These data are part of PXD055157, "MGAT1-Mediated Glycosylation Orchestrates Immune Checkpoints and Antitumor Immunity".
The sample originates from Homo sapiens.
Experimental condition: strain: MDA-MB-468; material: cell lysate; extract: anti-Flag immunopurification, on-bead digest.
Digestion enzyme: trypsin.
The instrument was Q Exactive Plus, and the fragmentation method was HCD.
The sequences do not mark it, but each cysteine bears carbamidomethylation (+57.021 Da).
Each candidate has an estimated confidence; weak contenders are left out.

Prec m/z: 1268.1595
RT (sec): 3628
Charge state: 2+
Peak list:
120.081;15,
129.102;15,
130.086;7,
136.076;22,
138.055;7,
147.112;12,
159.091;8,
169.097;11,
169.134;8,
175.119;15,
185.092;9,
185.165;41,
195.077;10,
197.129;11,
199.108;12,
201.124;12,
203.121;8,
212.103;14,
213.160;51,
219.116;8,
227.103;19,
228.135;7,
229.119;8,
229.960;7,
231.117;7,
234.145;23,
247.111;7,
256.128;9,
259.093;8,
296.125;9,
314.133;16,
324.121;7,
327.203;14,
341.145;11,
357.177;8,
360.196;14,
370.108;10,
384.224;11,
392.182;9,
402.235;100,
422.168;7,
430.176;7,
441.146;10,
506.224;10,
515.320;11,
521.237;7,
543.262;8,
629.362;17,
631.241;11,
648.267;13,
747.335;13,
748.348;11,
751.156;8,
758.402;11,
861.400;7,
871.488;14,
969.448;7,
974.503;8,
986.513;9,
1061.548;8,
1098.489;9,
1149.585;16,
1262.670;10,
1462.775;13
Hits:
* LVNPESGYNVSLLYDLENLPASK [0.99]
Modified residues: none
Chemical formula: C114H179N27O38
Theoretical neutral mass: 2534.2904 Da
Share of listed intensity explained: 67%
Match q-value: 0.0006
Species: Homo sapiens
Assignments: 129.102 [y1-H2O+], 130.086 [y1-NH3+], 136.076 [immonium Y], 147.112 [y1+], 169.097 [int(PA)], 185.165 [a2+], 199.108 [int(PE-CO)], 201.124 [int(SL)], 212.103 [int(NP)], 213.160 [b2+], 227.103 [int(PE)], 228.135 [int(NL)], 229.119 [int(DL)], 234.145 [y2+], 256.128 [int(PAS)], 296.125 [int(PES-H2O)], 314.133 [int(PES)], 327.203 [b3+], 341.145 [int(NPE)], 357.177 [int(LEN)], 384.224 [y4-H2O+], 392.182 [int(LYD)], 402.235 [y4+], 422.168 [int(SGYN)], 515.320 [y5+], 629.362 [y6+], 648.267 [int(PESGYN)], 758.402 [y7+], 871.488 [y8+], 986.513 [y9+], 1149.585 [y10+], 1262.670 [y11+], 1462.775 [y13+]